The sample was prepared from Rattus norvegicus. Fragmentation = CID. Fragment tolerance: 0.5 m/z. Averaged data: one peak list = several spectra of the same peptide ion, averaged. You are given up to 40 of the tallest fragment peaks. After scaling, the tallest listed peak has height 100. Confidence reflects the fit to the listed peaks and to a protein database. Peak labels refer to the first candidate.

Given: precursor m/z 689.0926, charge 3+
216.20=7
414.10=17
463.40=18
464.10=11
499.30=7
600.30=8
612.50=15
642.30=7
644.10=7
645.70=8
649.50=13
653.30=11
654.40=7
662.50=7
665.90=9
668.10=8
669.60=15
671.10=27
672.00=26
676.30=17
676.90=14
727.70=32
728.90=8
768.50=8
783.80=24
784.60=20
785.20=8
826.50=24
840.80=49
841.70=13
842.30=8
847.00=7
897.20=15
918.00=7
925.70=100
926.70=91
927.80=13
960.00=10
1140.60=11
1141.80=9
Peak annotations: y7 at 826.50 | y7++ at 414.10 | y8 +V at 925.70 | y11++ +GTD at 600.30 | y12++ +V at 649.50 | y14++ +GV at 727.70 | y16++ +LL at 840.80 | y17++ +I at 897.20 | b2 +SK at 216.20 | b5 +GIL at 499.30 | b6 +L at 612.50 | b7 +G at 669.60 | b8 +V at 768.50 | b12 at 1140.60 | b17++ at 847.00 | b19++ +LL at 960.00
Proposed peptide: SKGILLGVVGTDVPVKELLK 99%
Modified residues: none
Calculated monoisotopic mass: 2064.2558 Da
Explained intensity: 47%
Species: Rattus norvegicus